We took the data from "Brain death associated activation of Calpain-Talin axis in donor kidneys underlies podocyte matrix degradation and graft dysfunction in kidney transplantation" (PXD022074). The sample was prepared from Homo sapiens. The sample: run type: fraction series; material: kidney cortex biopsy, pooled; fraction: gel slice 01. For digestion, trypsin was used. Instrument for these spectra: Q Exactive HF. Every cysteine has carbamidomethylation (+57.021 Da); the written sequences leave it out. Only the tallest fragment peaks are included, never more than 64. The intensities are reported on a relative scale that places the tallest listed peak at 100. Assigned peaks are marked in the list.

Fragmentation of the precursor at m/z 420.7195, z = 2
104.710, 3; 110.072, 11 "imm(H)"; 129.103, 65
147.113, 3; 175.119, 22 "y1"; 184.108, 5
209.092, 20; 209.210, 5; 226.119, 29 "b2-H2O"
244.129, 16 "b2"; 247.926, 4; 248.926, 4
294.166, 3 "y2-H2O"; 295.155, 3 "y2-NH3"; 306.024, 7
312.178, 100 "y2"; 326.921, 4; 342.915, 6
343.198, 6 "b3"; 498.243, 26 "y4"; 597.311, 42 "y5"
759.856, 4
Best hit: DKVADHR
Posterior probability: 75%
Observed mass: 839.424 Da